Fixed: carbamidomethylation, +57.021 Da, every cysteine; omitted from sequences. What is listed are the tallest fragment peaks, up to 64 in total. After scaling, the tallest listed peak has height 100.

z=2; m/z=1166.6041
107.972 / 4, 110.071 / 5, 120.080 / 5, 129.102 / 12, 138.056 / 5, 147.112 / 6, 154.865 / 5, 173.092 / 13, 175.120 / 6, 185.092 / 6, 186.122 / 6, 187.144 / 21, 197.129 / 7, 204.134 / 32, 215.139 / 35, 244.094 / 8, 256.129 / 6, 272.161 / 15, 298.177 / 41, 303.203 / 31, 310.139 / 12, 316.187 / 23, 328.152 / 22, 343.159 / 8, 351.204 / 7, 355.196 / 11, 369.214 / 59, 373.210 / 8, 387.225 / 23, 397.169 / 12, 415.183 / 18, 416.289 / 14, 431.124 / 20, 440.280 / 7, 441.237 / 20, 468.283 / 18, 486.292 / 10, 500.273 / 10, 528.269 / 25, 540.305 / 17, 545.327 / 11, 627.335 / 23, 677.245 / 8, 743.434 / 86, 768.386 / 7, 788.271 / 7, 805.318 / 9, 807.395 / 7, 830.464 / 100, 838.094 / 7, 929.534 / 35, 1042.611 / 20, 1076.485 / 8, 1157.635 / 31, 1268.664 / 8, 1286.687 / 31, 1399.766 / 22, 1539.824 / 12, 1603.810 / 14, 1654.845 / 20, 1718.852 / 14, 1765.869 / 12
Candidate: TLTAVQDGM(ox)LEDIVSPTEIVGK
Reliability: 99%
Modifications: oxidation on M9 | Molecular formula: C100H170N24O37S | Mass error: +2.4 ppm | Explained intensity: 81% | Cleavages seen: 18 of 21 | Protein's organism: Toxoplasma gondii | Neutral mass: 2331.194 Da
Annotated peaks: 830.464 y8; 743.434 y7; 369.214 b4-18; 298.177 b3-18; 929.534 y9; 215.139 b2; 204.134 y2; 1286.687 y12; 303.203 y3; 1157.635 y11; 316.187 b3; 387.225 b4; 1399.766 y13; 328.152 int. PTE; 187.144 a2; 1042.611 y10; 1654.845 y16-64; 441.237 int. PTEI; 415.183 int. SPTE; 468.283 b5-18; 540.305 int. PTEIV; 272.161 int. TAV; 1603.810 y15; 1718.852 y16; 416.289 y4; 173.092 int. TA; 1539.824 y15-64; 129.102 y1-18; 310.139 int. PTE-18; 545.327 y5; 486.292 b5; 343.159 int. VQD; 244.094 int. QD; 1268.664 y12-18; 768.386 b8-18; 197.129 b2-18; 147.112 y1; 185.092 int. SP; 186.122 y2-18

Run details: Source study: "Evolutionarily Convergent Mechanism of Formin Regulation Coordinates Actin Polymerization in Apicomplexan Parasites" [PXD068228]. Sample species: Toxoplasma gondii ME49. Sample details: strain: ME49; extract: in-gel tryptic digest. Protein cleavage by trypsin. Source instrument: Orbitrap Eclipse.